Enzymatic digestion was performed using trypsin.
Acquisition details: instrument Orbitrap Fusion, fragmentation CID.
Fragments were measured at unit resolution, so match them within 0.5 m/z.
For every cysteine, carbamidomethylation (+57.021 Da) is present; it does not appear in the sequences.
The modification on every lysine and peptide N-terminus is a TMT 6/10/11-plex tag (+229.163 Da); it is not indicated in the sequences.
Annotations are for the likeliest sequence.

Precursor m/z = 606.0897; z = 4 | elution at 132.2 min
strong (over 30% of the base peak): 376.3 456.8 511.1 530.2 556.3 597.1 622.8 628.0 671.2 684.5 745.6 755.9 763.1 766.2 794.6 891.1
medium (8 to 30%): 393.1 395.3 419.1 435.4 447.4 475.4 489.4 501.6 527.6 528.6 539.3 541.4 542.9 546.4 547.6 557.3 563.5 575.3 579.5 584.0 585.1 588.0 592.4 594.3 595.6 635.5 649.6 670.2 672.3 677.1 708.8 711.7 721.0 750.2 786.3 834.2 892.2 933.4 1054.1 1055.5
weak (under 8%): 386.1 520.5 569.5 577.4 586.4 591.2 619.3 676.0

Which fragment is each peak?
b_12+++	622.8
y_11++ or b_8++	684.5
b_9+++	511.1
b_10+++	530.2
y_5	671.2
b_10++	794.6
b_8+++	456.8
y_4	556.3
b_7++	628.0
y_7	891.1
b_9++	766.2
b_6++	592.4
y_3	393.1
y_7 isotope	892.2
y_6	834.2
y_5 isotope	672.3
y_4 isotope	557.3
b_12++	933.4

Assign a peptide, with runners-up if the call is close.
- TRKPLEALYGYDYFAR (confidence 0.99)